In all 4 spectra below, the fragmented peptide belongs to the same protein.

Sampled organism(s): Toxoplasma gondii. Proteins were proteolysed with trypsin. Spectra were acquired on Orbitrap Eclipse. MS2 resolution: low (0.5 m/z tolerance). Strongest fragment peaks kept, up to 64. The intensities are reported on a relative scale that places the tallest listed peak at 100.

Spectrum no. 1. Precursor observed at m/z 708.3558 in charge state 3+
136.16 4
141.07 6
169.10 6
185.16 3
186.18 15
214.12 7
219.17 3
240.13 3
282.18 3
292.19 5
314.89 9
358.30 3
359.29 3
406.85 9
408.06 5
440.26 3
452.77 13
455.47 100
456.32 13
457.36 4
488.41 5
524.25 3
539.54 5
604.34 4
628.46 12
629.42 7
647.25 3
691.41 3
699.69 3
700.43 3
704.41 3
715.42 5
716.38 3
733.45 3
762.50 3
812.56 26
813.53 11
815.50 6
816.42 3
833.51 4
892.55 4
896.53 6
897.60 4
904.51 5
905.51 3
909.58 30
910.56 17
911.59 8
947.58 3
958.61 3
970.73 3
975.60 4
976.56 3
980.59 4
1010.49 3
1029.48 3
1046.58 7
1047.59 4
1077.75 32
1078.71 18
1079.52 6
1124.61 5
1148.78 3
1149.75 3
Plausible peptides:
* NVDGAFTQAAAPAPPSPATPSR, probability 0.99
Annotation: {"186.18": "a2", "214.12": "b2", "314.89": "y6^2+", "359.29": "y3", "406.85": "y8^2+", "440.26": "b5-17", "452.77": "b9^2+", "455.47": "y9^2+", "539.54": "y11^2+", "604.34": "b6", "628.46": "y6", "629.42": "y6 M+1", "715.42": "y7", "812.56": "y8", "813.53": "y8 M+1", "815.50": "b8-18", "833.51": "b8", "892.55": "y9-17", "904.51": "b9", "905.51": "b9 M+1", "909.58": "y9", "910.56": "y9 M+1", "958.61": "b10-17", "975.60": "b10", "976.56": "b10 M+1", "980.59": "y10", "1046.58": "b11", "1047.59": "b11 M+1", "1077.75": "y11", "1078.71": "y11 M+1", "1148.78": "y12", "1149.75": "y12 M+1"}

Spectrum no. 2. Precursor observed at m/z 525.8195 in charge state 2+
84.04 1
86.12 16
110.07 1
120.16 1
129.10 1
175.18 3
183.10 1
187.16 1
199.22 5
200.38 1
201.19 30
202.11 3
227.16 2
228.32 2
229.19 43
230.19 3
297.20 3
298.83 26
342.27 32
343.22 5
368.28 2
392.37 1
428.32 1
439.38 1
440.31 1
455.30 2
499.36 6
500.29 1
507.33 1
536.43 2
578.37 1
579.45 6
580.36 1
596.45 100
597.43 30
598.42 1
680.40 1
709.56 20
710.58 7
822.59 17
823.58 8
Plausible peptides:
* DILLPPNIR, probability 0.99
Annotation: {"86.12": "Imm-L/I", "175.18": "y1", "201.19": "a2", "229.19": "b2", "298.83": "y5^2+", "342.27": "b3", "455.30": "b4", "499.36": "y4", "500.29": "y4 M+1", "579.45": "y5-17", "580.36": "y5-17 M+1", "596.45": "y5", "597.43": "y5 M+1", "709.56": "y6", "710.58": "y6 M+1", "822.59": "y7", "823.58": "y7 M+1"}

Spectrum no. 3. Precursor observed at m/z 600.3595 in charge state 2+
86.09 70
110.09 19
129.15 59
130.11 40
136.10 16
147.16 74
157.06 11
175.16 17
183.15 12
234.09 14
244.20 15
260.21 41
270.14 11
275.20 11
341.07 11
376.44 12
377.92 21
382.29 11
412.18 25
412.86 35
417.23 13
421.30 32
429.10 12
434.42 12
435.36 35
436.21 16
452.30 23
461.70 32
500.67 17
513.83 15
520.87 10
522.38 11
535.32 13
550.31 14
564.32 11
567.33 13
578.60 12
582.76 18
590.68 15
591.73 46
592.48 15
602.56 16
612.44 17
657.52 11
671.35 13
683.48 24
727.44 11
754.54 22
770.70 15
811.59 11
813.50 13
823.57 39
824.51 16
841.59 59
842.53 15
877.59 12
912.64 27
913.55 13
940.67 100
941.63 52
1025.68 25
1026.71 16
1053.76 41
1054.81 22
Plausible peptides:
* LRAEAAAASVLK, probability 0.99
Annotation: {"129.15": "y1-18", "147.16": "y1", "260.21": "y2", "421.30": "b9^2+ or y9-18^2+", "452.30": "b4-18", "591.73": "parent-18^2+", "612.44": "b6", "683.48": "b7", "754.54": "b8", "823.57": "b9-18", "841.59": "b9", "912.64": "y10-18 or a10", "940.67": "b10", "941.63": "b10 M+1", "1025.68": "a11", "1053.76": "b11", "1054.81": "b11 M+1"}

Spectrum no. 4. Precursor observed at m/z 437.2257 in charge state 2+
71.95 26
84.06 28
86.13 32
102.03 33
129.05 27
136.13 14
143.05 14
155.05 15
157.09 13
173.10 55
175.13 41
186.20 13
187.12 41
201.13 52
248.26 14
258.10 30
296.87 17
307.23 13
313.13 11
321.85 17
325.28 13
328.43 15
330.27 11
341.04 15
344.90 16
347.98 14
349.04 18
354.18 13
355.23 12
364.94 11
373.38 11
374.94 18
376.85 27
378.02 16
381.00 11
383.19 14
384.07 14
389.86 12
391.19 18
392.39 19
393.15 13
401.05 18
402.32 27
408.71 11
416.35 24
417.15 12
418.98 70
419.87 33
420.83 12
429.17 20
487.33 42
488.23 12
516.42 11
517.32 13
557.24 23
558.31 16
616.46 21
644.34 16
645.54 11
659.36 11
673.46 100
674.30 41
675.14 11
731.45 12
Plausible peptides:
* AEGEAAAVR, probability 0.99
Annotation: {"173.10": "a2", "175.13": "y1", "201.13": "b2", "258.10": "b3", "416.35": "y4", "487.33": "y5", "488.23": "y5 M+1", "616.46": "y6", "673.46": "y7", "674.30": "y7 M+1"}

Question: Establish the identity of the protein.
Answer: SPFH domain / Band 7 family protein (TGME49_222210, S8GU03).

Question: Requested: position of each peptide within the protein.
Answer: DILLPPNIR (290-298), AEGEAAAVR (340-348), LRAEAAAASVLK (349-360), NVDGAFTQAAAPAPPSPATPSR (418-439).

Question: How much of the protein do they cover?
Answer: 12% (52 of 440 residues).